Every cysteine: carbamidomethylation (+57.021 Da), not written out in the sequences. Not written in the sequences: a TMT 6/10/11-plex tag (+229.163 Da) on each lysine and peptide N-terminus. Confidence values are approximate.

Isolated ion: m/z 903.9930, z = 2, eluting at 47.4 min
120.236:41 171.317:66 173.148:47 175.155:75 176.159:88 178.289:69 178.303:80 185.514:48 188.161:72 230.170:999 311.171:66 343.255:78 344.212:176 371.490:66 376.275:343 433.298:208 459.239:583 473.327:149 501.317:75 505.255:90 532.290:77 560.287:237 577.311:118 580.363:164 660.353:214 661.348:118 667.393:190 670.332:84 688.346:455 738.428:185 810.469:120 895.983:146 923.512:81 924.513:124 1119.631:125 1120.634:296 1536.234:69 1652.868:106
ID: NDTQPVNAASFGK
ID confidence: 0.99
Formula: C73[13C]8H129N19[15N]2O25
Precursor error: +2.0 ppm
Share of listed intensity explained: 66%
Backbone bonds with an ion: 10 of 12
Identified fragments: 230.170 -> tag ion | 311.171 -> internal PVN | 344.212 -> b1 | 376.275 -> y1 | 433.298 -> y2 | 459.239 -> b2 | 532.290 -> a3 | 560.287 -> b3 | 580.363 -> y3 | 660.353 -> a4 | 667.393 -> y4 | 670.332 -> b4-18 | 688.346 -> b4 | 738.428 -> y5 | 923.512 -> y7 | 1119.631 -> y9

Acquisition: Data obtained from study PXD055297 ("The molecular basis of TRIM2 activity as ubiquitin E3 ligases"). The study covers Homo sapiens and Mus musculus. Conditions of this sample: method: TMT isobaric labelling, high pH reversed-phase fractionation, nanoLC-MS/MS DDA; fraction: fraction 11. The protease here was trypsin. Fragment ions were generated by HCD.